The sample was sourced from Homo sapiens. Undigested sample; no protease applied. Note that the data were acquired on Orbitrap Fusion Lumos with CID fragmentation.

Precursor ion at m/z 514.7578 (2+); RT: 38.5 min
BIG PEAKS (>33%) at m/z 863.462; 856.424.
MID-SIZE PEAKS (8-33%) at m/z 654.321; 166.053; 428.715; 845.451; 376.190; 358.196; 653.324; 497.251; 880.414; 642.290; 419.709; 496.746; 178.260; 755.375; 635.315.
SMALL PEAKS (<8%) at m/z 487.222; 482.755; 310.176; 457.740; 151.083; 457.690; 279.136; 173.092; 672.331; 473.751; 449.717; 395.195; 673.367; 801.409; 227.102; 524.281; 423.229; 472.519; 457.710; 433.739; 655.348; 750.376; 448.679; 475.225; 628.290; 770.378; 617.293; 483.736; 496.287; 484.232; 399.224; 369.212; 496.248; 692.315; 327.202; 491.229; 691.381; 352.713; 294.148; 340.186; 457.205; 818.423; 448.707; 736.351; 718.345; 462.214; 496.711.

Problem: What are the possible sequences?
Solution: TATLHEPIM[Oxidation] - firm, 99%

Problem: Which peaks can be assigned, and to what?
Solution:
| m/z | ion |
|---|---|
| 166.053 | y1 |
| 279.136 | y2 |
| 376.190 | y3 |
| 642.290 | y5 |
| 755.375 | y6 |
| 856.424 | y7 |
| 428.715 | y7^2 |
| 173.092 | b2 |
| 524.281 | b5 |
| 653.324 | b6 |
| 750.376 | b7 |
| 863.462 | b8 |
| 487.222 | y4-H2O |
| 691.381 | y6-CH4SO |
| 419.709 | y7-H2O^2 |
| 369.212 | b4-H2O |
| 635.315 | b6-H2O |
| 845.451 | b8-H2O |
| 423.229 | b8-H2O^2 |
| 496.287 | a5 |
| 482.755 | parent-CH4SO^2 |
| 227.102 | internal-EP |
| 340.186 | internal-EPI |
Looks chimeric with: TASDFITKM[Oxidation] [z=2] - y2 294.148, y3 395.195, y5 655.348, b7 736.351, y6 770.378